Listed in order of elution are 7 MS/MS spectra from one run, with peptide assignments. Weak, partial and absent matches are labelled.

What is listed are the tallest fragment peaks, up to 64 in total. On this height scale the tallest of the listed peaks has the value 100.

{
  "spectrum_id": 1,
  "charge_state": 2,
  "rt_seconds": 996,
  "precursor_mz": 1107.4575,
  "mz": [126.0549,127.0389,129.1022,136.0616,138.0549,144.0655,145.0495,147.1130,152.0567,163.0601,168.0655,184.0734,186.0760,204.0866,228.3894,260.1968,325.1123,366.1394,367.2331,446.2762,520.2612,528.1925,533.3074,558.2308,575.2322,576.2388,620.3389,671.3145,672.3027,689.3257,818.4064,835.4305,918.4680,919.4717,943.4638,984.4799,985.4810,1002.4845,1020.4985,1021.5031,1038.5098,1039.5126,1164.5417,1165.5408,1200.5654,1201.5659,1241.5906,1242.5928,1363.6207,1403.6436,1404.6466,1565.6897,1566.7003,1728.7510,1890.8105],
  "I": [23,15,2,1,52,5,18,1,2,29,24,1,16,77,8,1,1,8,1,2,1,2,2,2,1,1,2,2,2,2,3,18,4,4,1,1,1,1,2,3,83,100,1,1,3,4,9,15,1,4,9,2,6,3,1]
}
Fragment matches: 1039.5126 [Y1+ iso1] | 1038.5098 [Y1+] | 204.0866 [HexNAc] | 138.0549 [HexNAc fragment] | 168.0655 [HexNAc-2H2O] | 835.4305 [Y0+] | 186.0760 [HexNAc-H2O] | 1241.5906 [Y2+] | 366.1394 [HexHexNAc] | 144.0655 [HexNAc fragment] | 1403.6436 [Y3+] | 620.3389 [y5+] | 446.2762 [y3+] | 1565.6897 [Y4+] | 672.3027 [b6-NH3+] | 689.3257 [b6+] | 533.3074 [y4+] | 558.2308 [b5-H2O+] | 671.3145 [b6-H2O+] | 528.1925 [Hex2HexNAc] | 129.1022 [y1-H2O+] | 147.1130 [y1+] | 576.2388 [b5+] | 260.1968 [y2+]
Likeliest peptide: TN[Glycan:HexNAc2Hex6]SSWLK [0.90]
Modifications: an N-glycan of composition HexNAc2Hex6 on N2
Theoretical neutral mass: 2212.8993 Da
Bond coverage: 5 of 6

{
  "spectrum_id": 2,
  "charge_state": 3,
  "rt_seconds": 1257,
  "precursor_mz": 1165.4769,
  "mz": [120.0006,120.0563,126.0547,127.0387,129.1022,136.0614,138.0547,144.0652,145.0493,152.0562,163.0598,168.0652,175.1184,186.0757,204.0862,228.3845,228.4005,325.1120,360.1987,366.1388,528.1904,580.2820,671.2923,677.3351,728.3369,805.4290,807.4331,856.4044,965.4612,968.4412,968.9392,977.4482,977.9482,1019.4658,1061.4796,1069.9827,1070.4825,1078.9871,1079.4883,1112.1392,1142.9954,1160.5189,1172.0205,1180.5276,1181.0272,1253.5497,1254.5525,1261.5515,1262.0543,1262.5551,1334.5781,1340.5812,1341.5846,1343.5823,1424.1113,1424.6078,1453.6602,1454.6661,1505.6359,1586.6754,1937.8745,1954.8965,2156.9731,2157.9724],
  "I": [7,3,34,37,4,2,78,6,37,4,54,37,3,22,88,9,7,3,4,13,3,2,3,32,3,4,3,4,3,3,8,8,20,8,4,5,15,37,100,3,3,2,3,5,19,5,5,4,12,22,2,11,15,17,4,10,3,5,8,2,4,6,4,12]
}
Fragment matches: 204.0862 [HexNAc] | 138.0547 [HexNAc fragment] | 1078.9871 [Y1++] | 168.0652 [HexNAc-2H2O] | 677.3351 [y7+] | 186.0757 [HexNAc-H2O] | 1341.5846 [y12+ iso1] | 366.1388 [HexHexNAc] | 1340.5812 [y12+] | 977.4482 [Y0++] | 144.0652 [HexNAc fragment] | 1180.5276 [Y2++] | 1254.5525 [y11+ iso1] | 1454.6661 [y13+ iso1] | 1253.5497 [y11+] | 2156.9731 [Y1+] | 360.1987 [y4+] | 1261.5515 [Y3++] | 805.4290 [y8+] | 528.1904 [Hex2HexNAc] | 175.1184 [y1+] | 965.4612 [y9+] | 1453.6602 [y13+] | 580.2820 [y6+]
Likeliest peptide: EN[Glycan:HexNAc2Hex7]GSLISC[Carbamidomethyl]QC[Carbamidomethyl]KPGYGGAR [0.90]
Modifications: an N-glycan of composition HexNAc2Hex7 on N2, carbamidomethylation on C8 and carbamidomethylation on C10
Theoretical neutral mass: 3493.4118 Da
Bond coverage: 9 of 17

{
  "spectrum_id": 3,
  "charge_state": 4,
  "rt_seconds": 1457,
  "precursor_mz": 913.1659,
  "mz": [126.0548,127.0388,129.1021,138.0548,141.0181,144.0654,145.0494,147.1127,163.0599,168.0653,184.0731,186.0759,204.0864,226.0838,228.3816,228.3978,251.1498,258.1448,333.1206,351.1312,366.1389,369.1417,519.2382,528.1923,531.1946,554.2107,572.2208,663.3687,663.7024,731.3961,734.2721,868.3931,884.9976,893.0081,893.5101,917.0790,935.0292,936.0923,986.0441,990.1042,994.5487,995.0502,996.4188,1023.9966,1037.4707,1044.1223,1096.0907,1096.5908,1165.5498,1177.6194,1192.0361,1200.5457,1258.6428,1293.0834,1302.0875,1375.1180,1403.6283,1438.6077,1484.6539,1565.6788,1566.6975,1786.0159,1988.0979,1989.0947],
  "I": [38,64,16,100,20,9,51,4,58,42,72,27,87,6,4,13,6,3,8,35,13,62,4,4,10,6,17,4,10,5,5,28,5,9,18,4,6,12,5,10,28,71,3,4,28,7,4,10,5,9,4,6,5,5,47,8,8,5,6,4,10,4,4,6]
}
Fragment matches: nothing assigned
Likeliest peptide: none found

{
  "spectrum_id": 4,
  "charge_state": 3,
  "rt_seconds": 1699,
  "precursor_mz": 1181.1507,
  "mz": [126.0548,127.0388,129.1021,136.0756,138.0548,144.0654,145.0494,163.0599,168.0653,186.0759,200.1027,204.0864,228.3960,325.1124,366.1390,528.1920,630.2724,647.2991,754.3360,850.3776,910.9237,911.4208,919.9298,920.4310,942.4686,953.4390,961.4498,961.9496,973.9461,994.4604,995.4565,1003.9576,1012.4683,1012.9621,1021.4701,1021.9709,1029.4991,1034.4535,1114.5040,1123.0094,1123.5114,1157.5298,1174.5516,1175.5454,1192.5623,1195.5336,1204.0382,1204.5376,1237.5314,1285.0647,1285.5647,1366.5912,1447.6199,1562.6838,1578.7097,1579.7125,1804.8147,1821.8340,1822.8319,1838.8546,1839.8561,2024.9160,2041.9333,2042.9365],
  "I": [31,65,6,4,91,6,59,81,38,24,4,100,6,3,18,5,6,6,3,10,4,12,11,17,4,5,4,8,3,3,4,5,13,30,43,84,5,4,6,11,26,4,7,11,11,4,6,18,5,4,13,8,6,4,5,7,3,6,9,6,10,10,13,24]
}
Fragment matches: 204.0864 [HexNAc] | 138.0548 [HexNAc fragment] | 1021.9709 [Y1++ iso1] | 1021.4701 [Y1++] | 168.0653 [HexNAc-2H2O] | 1123.5114 [Y2++ iso1] | 2042.9365 [Y1+ iso1] | 186.0759 [HexNAc-H2O] | 366.1390 [HexHexNAc] | 1204.5376 [Y3++ iso1] | 920.4310 [Y0++ iso1] | 1012.4683 [b9-NH3+] | 2041.9333 [Y1+] | 1123.0094 [Y2++] | 919.9298 [Y0++] | 1192.5623 [b10+] | 1175.5454 [b10-NH3+] | 1839.8561 [Y0+ iso1] | 1174.5516 [b10-H2O+] | 1579.7125 [b14+ iso1] | 1204.0382 [Y3++] | 647.2991 [y6+] | 144.0654 [HexNAc fragment] | 630.2724 [y6-NH3+] | 129.1021 [y1-H2O+] | 1838.8546 [Y0+] | 528.1920 [Hex2HexNAc] | 1029.4991 [b9+] | 1578.7097 [b14+] | 942.4686 [b8+] | 200.1027 [b2+] | 1285.0647 [Y4++] | 1034.4535 [y9+] | 136.0756 [immonium Y]
Likeliest peptide: QATYLLDHSYPSSDN[Glycan:HexNAc2Hex8]K [0.90]
Modifications: an N-glycan of composition HexNAc2Hex8 on N15
Theoretical neutral mass: 3540.4296 Da
Bond coverage: 6 of 15
From protein: UDP-glucose:glycoprotein glucosyltransferase (LOC118262403, A0A9R0CUB4)
Residues: 173-188

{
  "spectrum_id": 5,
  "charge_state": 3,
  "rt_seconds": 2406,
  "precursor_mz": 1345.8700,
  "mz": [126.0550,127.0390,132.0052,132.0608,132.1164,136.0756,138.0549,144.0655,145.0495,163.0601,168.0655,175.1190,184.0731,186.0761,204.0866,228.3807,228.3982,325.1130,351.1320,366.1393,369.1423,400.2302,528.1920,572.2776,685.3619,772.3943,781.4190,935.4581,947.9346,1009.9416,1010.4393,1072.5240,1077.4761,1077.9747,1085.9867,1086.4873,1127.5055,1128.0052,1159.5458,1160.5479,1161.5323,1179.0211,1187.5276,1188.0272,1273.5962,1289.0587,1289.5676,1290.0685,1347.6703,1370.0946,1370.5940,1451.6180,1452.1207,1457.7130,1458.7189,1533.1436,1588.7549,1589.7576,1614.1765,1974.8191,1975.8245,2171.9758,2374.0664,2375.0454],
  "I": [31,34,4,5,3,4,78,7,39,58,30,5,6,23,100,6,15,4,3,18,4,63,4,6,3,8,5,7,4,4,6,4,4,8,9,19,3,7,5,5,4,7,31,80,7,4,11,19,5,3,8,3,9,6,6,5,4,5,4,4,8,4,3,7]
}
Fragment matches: 204.0866 [HexNAc] | 1188.0272 [Y1++ iso1] | 138.0549 [HexNAc fragment] | 400.2302 [y3+] | 1187.5276 [Y1++] | 168.0655 [HexNAc-2H2O] | 186.0761 [HexNAc-H2O] | 1290.0685 [Y2++ iso2] | 1086.4873 [Y0++ iso1] | 366.1393 [HexHexNAc] | 1289.5676 [Y2++ iso1] | 1085.9867 [Y0++] | 772.3943 [y7+] | 1370.5940 [Y3++ iso1] | 144.0655 [HexNAc fragment] | 935.4581 [y8+] | 1273.5962 [y11+] | 1458.7189 [y13+ iso1] | 572.2776 [y5+] | 1457.7130 [y13+] | 1160.5479 [y10+ iso1] | 1159.5458 [y10+] | 175.1190 [y1+] | 1589.7576 [y14+ iso1] | 1072.5240 [y9+] | 1289.0587 [Y2++] | 528.1920 [Hex2HexNAc] | 136.0756 [immonium Y] | 1588.7549 [y14+] | 685.3619 [y6+] | 1370.0946 [Y3++]
Likeliest peptide: YN[Glycan:HexNAc2Hex9]SSMMLANSHYSLGDPQR [0.90]
Modifications: an N-glycan of composition HexNAc2Hex9 on N2
Theoretical neutral mass: 4034.5913 Da
Bond coverage: 11 of 18

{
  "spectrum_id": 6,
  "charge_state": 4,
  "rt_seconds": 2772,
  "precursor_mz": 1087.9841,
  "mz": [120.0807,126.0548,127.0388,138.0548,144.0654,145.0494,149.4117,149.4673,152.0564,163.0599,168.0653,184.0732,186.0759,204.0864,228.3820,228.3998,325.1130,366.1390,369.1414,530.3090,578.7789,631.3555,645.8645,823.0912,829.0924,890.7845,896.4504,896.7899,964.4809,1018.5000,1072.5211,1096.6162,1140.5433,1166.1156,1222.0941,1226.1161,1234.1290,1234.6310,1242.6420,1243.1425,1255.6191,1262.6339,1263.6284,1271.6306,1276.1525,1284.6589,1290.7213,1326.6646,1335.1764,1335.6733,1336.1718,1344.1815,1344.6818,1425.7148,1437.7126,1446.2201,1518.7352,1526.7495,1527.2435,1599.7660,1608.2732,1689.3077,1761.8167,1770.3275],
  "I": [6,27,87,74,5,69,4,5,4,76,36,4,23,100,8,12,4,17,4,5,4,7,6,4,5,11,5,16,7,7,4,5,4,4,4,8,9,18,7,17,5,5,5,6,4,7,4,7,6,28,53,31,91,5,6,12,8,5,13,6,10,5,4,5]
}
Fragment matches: 204.0864 [HexNAc] | 1344.6818 [Y1++ iso1] | 138.0548 [HexNAc fragment] | 168.0653 [HexNAc-2H2O] | 1344.1815 [Y1++] | 186.0759 [HexNAc-H2O] | 1243.1425 [Y0++ iso1] | 366.1390 [HexHexNAc] | 1527.2435 [Y3++ iso1] | 1242.6420 [Y0++] | 631.3555 [y5+] | 1326.6646 [b12+] | 120.0807 [immonium F] | 144.0654 [HexNAc fragment] | 896.4504 [Y1+++] | 1526.7495 [Y3++] | 530.3090 [y4+] | 1425.7148 [b13+] | 1255.6191 [b11+] | 578.7789 [b10++]
Likeliest peptide: QNDAVRPNNFVAVN[Glycan:HexNAc2Hex9]NTVTHFVK [0.90]
Modifications: an N-glycan of composition HexNAc2Hex9 on N14
Theoretical neutral mass: 4347.9011 Da
Bond coverage: 6 of 21

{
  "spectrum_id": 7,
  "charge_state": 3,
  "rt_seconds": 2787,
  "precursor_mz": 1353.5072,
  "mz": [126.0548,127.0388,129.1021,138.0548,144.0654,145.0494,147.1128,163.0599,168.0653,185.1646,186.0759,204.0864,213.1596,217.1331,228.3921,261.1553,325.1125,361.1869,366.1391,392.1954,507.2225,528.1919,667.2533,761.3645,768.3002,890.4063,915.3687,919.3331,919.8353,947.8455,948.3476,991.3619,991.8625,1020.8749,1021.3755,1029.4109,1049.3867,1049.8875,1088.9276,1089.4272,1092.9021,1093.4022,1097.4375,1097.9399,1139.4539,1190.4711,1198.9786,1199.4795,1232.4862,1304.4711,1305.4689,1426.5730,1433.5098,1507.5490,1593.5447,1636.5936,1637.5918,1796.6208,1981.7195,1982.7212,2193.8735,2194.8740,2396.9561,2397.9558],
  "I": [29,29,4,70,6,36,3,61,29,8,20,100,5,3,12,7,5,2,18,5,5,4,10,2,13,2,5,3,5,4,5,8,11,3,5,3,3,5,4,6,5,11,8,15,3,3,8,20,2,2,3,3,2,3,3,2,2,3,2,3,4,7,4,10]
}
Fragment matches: 204.0864 [HexNAc] | 138.0548 [HexNAc fragment] | 168.0653 [HexNAc-2H2O] | 1199.4795 [Y1++ iso1] | 186.0759 [HexNAc-H2O] | 366.1391 [HexHexNAc] | 1097.9399 [Y0++ iso1] | 768.3002 [y6+] | 991.8625 [y16++ iso1] | 667.2533 [y5+] | 2397.9558 [Y1+ iso1] | 1198.9786 [Y1++] | 1097.4375 [Y0++] | 185.1646 [a2+] | 991.3619 [y16++] | 261.1553 [y2+] | 2194.8740 [Y0+ iso1] | 144.0654 [HexNAc fragment] | 507.2225 [y4+] | 392.1954 [y3+] | 948.3476 [y15++ iso1] | 919.8353 [y14++ iso1] | 915.3687 [y7+] | 213.1596 [b2+] | 528.1919 [Hex2HexNAc] | 2396.9561 [Y1+] | 129.1021 [y1-H2O+] | 2193.8735 [Y0+] | 947.8455 [y15++] | 919.3331 [y14++] | 1029.4109 [y8+] | 1593.5447 [y12+] | 147.1128 [y1+] | 1982.7212 [y16+ iso1] | 1305.4689 [y10+ iso1] | 1426.5730 [b12+] | 1304.4711 [y10+] | 890.4063 [b8+] | 1433.5098 [y11+] | 1981.7195 [y16+] | 761.3645 [b7+]
Likeliest peptide: VISGPFC[Carbamidomethyl]EC[Carbamidomethyl]DN[Glycan:HexNAc2Hex9]FTC[Carbamidomethyl]DMNK [0.90]
Modifications: carbamidomethylation on C7, carbamidomethylation on C9, an N-glycan of composition HexNAc2Hex9 on N11 and carbamidomethylation on C14
Theoretical neutral mass: 4057.4977 Da
Bond coverage: 14 of 17

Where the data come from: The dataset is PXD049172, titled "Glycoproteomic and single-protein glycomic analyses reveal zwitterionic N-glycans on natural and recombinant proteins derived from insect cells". The study covers Spodoptera frugiperda and Trichoplusia ni. Conditions of this sample: strain: Sf9; material: whole cell lysate; medium: IPL-41 medium without additives; time: 4 days; extract: tryptic glycopeptides, IP-HILIC enriched; fraction: IP-HILIC fraction 37. The protease here was trypsin. Spectra from Orbitrap Exploris 480.